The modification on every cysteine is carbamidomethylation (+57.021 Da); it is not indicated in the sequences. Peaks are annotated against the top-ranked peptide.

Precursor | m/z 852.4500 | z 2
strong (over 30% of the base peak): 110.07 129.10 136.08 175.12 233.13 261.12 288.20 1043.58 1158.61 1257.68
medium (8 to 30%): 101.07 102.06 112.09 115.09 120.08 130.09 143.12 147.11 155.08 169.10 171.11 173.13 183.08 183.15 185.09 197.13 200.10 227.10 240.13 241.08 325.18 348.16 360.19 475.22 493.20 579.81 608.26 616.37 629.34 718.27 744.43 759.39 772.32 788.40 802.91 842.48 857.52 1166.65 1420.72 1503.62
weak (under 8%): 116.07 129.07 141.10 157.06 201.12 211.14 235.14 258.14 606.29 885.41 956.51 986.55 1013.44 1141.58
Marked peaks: 175.12 y(1) | 288.20 y(2) | 616.37 y(5) | 744.43 y(6) | 857.52 y(7) | 986.55 y(8) | 1043.58 y(9) | 1158.61 y(10) | 579.81 y(10)++ | 1257.68 y(11) | 629.34 y(11)++ | 1420.72 y(12) | 802.91 y(14)++ | 1141.58 y(10)-NH3 | 169.10 b(2)-H2O | 348.16 int(SPY) | 475.22 int(PYVN(+0.98)) | 101.07 imm Q | 102.06 imm E | 112.09 imm R-NH3 | 136.08 imm Y
Suggested sequence: VSPYVN(+0.98)GEIQKAEIR
Estimated probability: 99%
Alternative assignments: none found
Mods: deamidation on N6
Theoretical neutral mass: 1702.8890 Da
Mass error: -2.1 ppm
Share of listed intensity explained: 44%
Source protein: Interferon-induced 35 kDa protein (IFI35, P80217)
Species: Homo sapiens
Stretches of unproven order: S2-P3, K11-E13

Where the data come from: Species: Homo sapiens. Proteins were proteolysed with trypsin. Fragmentation technique: HCD.